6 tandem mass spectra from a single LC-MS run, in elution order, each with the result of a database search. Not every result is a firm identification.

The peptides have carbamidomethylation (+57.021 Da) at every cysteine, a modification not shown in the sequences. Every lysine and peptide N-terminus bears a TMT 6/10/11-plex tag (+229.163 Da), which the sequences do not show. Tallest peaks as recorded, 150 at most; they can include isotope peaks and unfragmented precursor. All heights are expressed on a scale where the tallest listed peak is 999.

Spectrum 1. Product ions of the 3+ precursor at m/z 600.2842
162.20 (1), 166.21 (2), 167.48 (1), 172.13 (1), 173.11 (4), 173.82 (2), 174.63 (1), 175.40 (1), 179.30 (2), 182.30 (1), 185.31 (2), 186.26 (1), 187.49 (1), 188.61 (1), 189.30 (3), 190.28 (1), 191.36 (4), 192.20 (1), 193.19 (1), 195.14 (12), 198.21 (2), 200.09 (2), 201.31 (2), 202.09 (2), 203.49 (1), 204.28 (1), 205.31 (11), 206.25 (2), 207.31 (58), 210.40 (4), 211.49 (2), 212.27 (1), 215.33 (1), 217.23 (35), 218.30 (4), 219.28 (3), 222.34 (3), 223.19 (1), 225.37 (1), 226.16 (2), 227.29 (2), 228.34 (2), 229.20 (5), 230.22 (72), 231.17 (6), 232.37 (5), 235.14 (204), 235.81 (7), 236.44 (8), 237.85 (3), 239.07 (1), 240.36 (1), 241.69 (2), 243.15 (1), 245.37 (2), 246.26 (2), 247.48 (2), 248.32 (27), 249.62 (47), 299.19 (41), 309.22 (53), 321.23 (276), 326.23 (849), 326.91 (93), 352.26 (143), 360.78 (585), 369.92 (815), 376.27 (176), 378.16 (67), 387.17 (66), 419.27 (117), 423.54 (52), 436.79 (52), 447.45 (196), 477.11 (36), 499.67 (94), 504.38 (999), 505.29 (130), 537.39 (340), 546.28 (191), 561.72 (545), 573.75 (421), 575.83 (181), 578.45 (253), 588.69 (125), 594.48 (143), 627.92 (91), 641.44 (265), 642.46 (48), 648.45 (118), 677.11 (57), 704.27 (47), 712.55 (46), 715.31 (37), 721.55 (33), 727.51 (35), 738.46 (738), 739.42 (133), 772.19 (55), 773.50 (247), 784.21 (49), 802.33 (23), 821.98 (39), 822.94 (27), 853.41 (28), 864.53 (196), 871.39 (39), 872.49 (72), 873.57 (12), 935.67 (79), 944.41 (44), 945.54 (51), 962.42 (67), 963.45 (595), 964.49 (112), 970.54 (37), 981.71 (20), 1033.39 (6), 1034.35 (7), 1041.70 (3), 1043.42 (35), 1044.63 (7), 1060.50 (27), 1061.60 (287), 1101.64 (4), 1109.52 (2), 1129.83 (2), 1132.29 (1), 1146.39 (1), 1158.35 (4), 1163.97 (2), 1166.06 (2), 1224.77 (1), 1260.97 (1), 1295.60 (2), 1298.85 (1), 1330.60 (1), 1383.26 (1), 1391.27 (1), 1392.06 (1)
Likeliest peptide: SCS(+79.97)ASCVPHGAK (moderate, 65%) / S(+79.97)CSASCVPHGAK (very low, 30%)
Same sequence; the site is what is uncertain.
Fragment matches, taking the likeliest candidate: y4^2+ at 321.23, y5^2+ at 369.92, y1 at 376.27, y6^2+ at 419.27, y2 at 447.45, y7^2+ at 499.67, y3 at 504.38, y3 13C at 505.29, b3-H3PO4 at 546.28, y9^2+ at 578.45, parent-H2O^3+ at 594.48, b10-H3PO4^2+ at 627.92, y4 at 641.44, y4 13C at 642.46, b9^2+ at 648.45, b5-H3PO4 at 704.27, b11^2+ at 712.55, b4 at 715.31, y5-NH3 at 721.55, y5 at 738.46, y5 13C at 739.42, b5 at 802.33, b6-H2O at 944.41, b6 at 962.42, b7-H3PO4 at 963.45, b7-H3PO4 13C at 964.49, b7-H2O at 1043.42, b8-H3PO4 at 1060.50

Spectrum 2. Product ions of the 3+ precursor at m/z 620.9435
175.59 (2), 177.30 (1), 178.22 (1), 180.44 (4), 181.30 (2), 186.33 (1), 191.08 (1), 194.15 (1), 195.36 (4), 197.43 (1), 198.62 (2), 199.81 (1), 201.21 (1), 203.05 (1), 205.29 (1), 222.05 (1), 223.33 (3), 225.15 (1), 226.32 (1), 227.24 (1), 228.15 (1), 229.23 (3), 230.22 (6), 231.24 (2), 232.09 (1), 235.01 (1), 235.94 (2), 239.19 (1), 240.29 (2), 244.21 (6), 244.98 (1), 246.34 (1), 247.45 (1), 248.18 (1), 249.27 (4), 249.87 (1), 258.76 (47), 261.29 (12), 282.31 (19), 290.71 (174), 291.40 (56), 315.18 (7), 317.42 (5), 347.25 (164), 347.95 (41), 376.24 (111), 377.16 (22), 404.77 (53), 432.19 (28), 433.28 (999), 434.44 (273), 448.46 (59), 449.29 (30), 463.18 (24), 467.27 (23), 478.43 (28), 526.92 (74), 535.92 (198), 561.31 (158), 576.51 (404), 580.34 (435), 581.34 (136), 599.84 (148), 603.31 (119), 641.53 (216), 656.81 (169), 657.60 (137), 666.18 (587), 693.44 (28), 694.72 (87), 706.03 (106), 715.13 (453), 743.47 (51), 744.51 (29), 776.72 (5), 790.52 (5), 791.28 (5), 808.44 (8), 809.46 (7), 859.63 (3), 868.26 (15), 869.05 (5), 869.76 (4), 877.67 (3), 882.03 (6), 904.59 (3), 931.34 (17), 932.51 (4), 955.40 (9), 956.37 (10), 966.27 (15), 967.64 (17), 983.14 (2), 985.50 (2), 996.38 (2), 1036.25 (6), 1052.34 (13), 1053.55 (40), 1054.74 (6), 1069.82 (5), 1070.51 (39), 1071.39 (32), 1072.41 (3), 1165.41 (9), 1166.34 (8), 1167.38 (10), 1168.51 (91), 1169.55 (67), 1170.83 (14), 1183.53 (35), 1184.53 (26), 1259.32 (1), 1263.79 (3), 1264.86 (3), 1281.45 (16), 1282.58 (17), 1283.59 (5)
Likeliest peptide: SGYM(+15.99)S(+79.97)DSDLM(+15.99)GK (low, 60%) / S(+79.97)GYM(+15.99)SDSDLM(+15.99)GK (low, 40%)
Same sequence; the site is what is uncertain.
Fragment matches, taking the likeliest candidate: y3^2+ at 290.71, y4^2+ at 347.25, y1 at 376.24, y1 13C at 377.16, y5^2+ at 404.77, y2 at 433.28, y2 13C at 434.44, y6^2+ at 448.46, b7-H3PO4^2+ at 478.43, b8-H3PO4^2+ at 535.92, y3 at 580.34, y3 13C at 581.34, b9^2+ at 641.53, b10-H3PO4^2+ or b4-H2O at 666.18, y4 at 693.44, b11-H3PO4^2+ at 694.72, b10-H2O^2+ at 706.03, b10^2+ at 715.13, b11^2+ at 743.47, b7 at 1053.55, b7 13C at 1054.74, b8-H3PO4 at 1070.51, b8-H3PO4 13C at 1071.39, b8 at 1168.51, b8 13C at 1169.55, b9-H3PO4 at 1183.53, b9-H3PO4 13C at 1184.53

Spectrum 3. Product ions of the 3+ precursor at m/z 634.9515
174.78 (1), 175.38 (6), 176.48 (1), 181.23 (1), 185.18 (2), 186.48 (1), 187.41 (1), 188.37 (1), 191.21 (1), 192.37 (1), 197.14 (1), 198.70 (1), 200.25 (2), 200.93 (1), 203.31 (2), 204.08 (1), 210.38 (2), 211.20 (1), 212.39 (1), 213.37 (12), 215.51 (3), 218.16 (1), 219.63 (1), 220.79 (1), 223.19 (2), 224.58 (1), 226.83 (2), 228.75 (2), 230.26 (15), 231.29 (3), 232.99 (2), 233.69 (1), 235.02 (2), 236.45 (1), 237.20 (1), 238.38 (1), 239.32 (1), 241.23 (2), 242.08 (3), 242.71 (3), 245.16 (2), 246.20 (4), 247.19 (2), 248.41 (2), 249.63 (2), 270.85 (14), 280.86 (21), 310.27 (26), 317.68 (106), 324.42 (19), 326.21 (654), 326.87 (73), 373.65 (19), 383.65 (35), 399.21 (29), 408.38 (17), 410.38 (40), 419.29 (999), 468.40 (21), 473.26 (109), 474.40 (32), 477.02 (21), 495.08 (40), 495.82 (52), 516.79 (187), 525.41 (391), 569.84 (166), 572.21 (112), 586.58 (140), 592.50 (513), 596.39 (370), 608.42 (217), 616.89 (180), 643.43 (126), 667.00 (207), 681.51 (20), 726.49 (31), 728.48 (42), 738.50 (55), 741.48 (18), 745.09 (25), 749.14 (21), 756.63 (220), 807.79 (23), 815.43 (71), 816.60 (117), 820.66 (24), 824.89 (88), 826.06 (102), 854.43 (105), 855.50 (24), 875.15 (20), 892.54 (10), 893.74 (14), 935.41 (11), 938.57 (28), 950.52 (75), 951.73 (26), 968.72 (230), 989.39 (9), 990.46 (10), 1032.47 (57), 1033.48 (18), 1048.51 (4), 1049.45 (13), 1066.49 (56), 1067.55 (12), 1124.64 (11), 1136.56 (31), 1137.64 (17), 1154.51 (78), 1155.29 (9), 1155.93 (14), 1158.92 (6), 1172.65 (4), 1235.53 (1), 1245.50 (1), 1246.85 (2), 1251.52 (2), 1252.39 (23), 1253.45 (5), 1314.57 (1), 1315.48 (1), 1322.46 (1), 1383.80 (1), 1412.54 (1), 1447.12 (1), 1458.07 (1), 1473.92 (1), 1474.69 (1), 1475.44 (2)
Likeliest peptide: SSS(+79.97)LGIPDADCCRR (moderate, 65%) / SS(+79.97)SLGIPDADCCRR (very low, 20%) / S(+79.97)SSLGIPDADCCRR (very low, 10%)
Same sequence; the site is what is uncertain.
Fragment matches, taking the likeliest candidate: y4^2+ at 326.21, y5^2+ at 383.65, y6^2+ at 419.29, b3-H3PO4 or y3-H2O at 473.26, y8^2+ at 525.41, b5-H3PO4 at 643.43, y11^2+ at 667.00, y13-H3PO4^2+ at 745.09, b6-H3PO4 at 756.63, b6 at 854.43, b6 13C at 855.50, b8-H3PO4 at 968.72, y8-NH3 at 1032.47, y8-NH3 13C at 1033.48, b8 at 1066.49, b8 13C at 1067.55, b10-H3PO4 at 1154.51, b10 at 1252.39, b10 13C at 1253.45

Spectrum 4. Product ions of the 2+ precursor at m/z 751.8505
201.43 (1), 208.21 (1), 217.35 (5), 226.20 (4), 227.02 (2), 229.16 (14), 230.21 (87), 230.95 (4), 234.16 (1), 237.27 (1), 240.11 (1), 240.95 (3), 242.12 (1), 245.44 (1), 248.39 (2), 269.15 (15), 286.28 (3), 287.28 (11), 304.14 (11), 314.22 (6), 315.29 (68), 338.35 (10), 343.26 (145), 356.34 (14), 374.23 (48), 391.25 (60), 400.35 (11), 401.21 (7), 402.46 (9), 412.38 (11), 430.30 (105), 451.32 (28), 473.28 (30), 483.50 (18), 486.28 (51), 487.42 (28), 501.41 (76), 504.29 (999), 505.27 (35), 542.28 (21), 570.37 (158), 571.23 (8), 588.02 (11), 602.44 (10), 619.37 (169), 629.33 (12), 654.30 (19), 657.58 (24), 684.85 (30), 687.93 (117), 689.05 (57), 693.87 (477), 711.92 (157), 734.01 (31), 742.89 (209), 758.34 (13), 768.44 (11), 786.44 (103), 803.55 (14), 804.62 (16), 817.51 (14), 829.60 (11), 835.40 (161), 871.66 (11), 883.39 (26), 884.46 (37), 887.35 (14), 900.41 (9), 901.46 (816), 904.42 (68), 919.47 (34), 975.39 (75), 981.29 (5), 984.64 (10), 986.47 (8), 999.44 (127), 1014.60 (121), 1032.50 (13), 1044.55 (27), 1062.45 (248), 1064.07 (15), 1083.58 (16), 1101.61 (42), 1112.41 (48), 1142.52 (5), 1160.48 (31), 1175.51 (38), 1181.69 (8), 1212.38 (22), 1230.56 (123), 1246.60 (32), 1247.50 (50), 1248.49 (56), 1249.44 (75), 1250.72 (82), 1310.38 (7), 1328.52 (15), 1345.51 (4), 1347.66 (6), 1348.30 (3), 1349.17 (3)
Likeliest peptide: LSAS(+79.97)SEDISER (moderate, 80%) / LSASS(+79.97)EDISER (very low, 20%)
Same sequence; the site is what is uncertain.
Fragment matches, taking the likeliest candidate: a1 at 315.29, b1 at 343.26, y3-NH3 at 374.23, y3 at 391.25, b2 at 430.30, a3 at 473.28, y4-H2O at 486.28, b3 at 501.41, y4 at 504.29, y4 13C at 505.27, b4-H3PO4 at 570.37, b4-H3PO4 13C at 571.23, y5 at 619.37, b5-H3PO4 at 657.58, parent-H2O^2+ at 742.89, b6-H3PO4 at 786.44, y7 at 835.40, b6 at 884.46, b7-H3PO4 at 901.46, y8-H3PO4 at 904.42, y9-H3PO4 at 975.39, b7 at 999.44, b8-H3PO4 at 1014.60, y10-H3PO4 at 1062.45, b9-H3PO4 at 1101.61, b8 at 1112.41, y10 at 1160.48, b10-H3PO4 at 1230.56

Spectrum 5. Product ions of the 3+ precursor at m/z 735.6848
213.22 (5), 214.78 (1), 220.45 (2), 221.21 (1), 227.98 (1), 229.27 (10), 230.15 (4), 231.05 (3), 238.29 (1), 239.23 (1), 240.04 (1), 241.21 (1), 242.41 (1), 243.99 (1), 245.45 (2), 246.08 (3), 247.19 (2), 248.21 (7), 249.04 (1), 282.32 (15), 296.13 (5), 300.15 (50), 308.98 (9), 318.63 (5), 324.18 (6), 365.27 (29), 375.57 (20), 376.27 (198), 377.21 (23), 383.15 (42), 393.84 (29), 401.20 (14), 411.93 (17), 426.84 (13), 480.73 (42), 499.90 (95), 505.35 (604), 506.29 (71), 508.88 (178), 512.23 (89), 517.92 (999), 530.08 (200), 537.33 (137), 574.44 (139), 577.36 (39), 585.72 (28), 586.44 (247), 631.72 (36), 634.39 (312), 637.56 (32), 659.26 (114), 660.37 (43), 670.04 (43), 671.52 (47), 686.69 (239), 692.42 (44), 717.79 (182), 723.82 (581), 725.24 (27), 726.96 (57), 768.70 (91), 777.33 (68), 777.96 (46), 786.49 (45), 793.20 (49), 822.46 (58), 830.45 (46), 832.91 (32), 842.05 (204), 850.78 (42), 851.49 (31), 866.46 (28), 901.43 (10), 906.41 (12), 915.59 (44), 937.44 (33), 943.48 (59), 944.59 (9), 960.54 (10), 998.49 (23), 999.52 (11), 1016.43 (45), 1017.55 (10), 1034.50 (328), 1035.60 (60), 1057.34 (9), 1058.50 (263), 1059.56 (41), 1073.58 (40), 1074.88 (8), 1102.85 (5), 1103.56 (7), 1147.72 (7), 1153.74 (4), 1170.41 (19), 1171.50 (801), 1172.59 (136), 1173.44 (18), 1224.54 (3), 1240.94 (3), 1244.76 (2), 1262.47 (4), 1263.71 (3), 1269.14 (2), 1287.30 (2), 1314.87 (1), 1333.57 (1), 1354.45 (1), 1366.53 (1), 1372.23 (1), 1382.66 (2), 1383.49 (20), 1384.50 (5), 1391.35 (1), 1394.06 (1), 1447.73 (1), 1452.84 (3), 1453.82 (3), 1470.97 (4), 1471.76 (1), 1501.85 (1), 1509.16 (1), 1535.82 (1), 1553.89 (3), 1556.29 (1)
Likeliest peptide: VS(+79.97)SSCLDLPDSTEEK (low, 45%) / VSS(+79.97)SCLDLPDSTEEK (very low, 30%) / VSSS(+79.97)CLDLPDSTEEK (very low, 25%)
Same sequence; the site is what is uncertain.
Fragment matches, taking the likeliest candidate: y1 at 376.27, y1 13C at 377.21, b7-H3PO4^2+ at 480.73, y2 at 505.35, y2 13C at 506.29, y7-H2O^2+ at 508.88, y7^2+ at 517.92, b7^2+ at 530.08, b8-H3PO4^2+ at 537.33, y8^2+ at 574.44, b8-H2O^2+ at 577.36, b8^2+ at 586.44, y9^2+ at 631.72, y3 at 634.39, b11-H3PO4^2+ at 686.69, b10^2+ at 692.42, b11-H2O^2+ at 726.96, y11^2+ at 768.70, b12-H2O^2+ at 777.33, b12^2+ at 786.49, y5 at 822.46, b5 at 830.45, b13-H2O^2+ at 842.05, b14-H3PO4^2+ at 866.46, y6 at 937.44, b6 at 943.48, b6 13C at 944.59, y7 at 1034.50, y7 13C at 1035.60, b7 at 1058.50, b7 13C at 1059.56, b8-H3PO4 at 1073.58, b8 at 1171.50, b8 13C at 1172.59, b10 at 1383.49, b10 13C at 1384.50

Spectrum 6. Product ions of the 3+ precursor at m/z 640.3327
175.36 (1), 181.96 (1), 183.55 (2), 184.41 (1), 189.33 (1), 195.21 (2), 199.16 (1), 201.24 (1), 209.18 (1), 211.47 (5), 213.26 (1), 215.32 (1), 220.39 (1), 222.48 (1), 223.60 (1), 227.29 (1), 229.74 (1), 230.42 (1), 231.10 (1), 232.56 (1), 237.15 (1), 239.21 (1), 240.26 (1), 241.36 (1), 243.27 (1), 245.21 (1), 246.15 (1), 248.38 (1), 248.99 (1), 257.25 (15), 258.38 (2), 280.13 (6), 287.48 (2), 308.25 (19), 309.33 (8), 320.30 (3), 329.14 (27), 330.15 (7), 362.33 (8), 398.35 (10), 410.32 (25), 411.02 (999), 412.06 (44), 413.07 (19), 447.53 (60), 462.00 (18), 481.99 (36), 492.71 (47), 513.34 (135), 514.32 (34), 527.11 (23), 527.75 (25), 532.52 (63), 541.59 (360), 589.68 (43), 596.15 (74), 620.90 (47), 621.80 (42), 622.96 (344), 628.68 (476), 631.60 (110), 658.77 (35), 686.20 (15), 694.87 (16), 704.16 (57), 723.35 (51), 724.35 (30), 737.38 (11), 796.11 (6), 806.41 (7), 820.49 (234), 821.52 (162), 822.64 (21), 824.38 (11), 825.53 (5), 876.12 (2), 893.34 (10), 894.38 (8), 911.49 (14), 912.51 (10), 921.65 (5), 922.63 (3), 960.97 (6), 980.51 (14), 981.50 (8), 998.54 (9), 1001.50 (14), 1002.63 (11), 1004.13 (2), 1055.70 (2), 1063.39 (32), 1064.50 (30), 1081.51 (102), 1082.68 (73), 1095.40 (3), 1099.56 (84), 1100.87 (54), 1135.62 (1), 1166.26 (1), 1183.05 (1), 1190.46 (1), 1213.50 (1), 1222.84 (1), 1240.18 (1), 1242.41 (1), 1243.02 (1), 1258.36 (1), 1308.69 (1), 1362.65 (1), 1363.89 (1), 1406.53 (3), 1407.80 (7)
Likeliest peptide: NLS(+79.97)LSSSTPPLPSPGR (moderate, 65%) / NLSLS(+79.97)SSTPPLPSPGR (very low, 20%)
Same sequence; the site is what is uncertain.
Fragment matches, taking the likeliest candidate: y3 at 329.14, y8^2+ at 411.02, y5 at 513.34, y5 13C at 514.32, b8-H2O^2+ at 541.59, y7 at 723.35, y7 13C at 724.35, y8 at 820.49, b8-H2O at 1081.51, b8-H2O 13C at 1082.68, b8 at 1099.56

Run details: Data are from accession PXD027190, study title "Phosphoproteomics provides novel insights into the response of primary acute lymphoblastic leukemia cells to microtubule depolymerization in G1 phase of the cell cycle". The sample was sourced from Homo sapiens. Proteolytic enzyme: trypsin. Instrument = Orbitrap Fusion Lumos. Fragments were measured at unit resolution, so match them within 0.5 m/z.